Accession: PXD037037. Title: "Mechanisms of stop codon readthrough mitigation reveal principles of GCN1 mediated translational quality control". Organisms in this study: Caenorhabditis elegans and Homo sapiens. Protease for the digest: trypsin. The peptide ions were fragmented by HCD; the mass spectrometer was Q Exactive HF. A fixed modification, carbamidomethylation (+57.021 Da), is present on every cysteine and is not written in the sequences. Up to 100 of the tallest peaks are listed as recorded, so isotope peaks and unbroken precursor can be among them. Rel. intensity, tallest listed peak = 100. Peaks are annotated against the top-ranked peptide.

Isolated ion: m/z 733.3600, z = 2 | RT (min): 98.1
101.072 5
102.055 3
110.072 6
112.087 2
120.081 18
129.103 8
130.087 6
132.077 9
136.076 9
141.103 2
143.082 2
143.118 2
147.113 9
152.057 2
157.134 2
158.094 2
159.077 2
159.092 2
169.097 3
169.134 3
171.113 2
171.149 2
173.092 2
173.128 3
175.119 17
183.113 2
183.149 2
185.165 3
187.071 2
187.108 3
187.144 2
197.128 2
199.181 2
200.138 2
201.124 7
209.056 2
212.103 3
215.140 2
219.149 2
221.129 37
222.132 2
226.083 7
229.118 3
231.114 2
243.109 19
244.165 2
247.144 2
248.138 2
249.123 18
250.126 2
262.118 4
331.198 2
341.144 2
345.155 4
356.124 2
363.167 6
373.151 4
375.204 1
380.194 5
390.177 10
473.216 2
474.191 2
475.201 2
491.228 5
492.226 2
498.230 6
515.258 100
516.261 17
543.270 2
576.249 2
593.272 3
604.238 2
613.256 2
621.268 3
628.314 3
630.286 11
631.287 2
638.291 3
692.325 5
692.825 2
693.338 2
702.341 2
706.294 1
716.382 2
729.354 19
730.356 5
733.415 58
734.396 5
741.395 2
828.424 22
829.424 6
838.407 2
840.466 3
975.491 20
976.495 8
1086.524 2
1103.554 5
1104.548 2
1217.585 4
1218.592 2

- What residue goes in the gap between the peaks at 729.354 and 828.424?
  The spacing comes out at 99.070. That corresponds to valine (V), residue mass 99.068.

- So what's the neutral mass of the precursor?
  1464.705 Da = 2 × (m/z − 1.00728).

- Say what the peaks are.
  y1: 175.119
y4: 515.258
y5: 630.286
y6: 729.354
y7: 828.424
y8: 975.491
y9: 1103.554
y10: 1217.585
b2: 249.123
b3: 363.167
b4: 491.228
b5: 638.291
y1-NH3: 158.094
y4-NH3: 498.230
y5-NH3: 613.256
y9-NH3: 1086.524
y9-H2O^2: 543.270
b2-H2O: 231.114
b3-H2O: 345.155
b4-H2O: 473.216
b5-NH3: 621.268
a2: 221.129
internal-PN: 212.103
internal-FV-CO: 219.149
internal-NQ: 243.109
internal-FV: 247.144
internal-FN: 262.118
internal-PNE: 341.144
internal-QFV: 375.204
internal-FNQ: 390.177
imm Q: 101.072
imm E: 102.055
imm R-NH3: 112.087
imm F: 120.081
a2 iso1: 222.132
b2 iso1: 250.126
y4 iso1: 516.261
y5 iso1: 631.287
y6 iso1: 730.356
y7 iso1: 829.424
y8 iso1: 976.495
y9 iso1: 1104.548
y10 iso1: 1218.592

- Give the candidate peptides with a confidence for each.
  TFNQFVVDPNER [high, 99%]

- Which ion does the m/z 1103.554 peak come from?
  m/z: 1103.554 | Ion: y9 | Description: the last 9 residues (QFVVDPNER), charge 1+

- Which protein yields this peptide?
  Thioredoxin domain-containing protein (txdc-15, Q18810, Caenorhabditis elegans), residues 29 to 40.

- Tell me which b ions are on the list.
  b2, b3, b4 and b5.